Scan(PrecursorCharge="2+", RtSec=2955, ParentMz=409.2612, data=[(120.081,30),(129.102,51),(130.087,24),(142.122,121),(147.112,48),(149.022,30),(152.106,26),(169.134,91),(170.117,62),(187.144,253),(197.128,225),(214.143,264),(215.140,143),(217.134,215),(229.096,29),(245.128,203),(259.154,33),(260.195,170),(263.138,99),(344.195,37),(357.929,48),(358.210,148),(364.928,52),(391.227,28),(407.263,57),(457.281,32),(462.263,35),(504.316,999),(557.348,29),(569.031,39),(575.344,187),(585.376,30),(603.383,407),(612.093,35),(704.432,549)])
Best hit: ITVPFLK
Conf.: 99%
Monoisotopic mass: 816.5109 Da
Precursor mass error: -3.8 ppm
Protein: Coiled-coil domain-containing protein 110 (CCDC110, Q8TBZ0)
Taxon: Homo sapiens
Peak assignments:
120.081 imm F
129.102 y1-H2O
130.087 y1-NH3
147.112 y1
187.144 a2
197.128 b2-H2O
215.140 b2
217.134 internal PF-CO
245.128 internal PF
260.195 y2
344.195 internal VPF
358.210 internal PFL
407.263 y3
457.281 internal VPFL
504.316 y4
603.383 y5
704.432 y6

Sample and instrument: Sample: Homo sapiens. Cleaved with trypsin. The peptide ions were fragmented by HCD.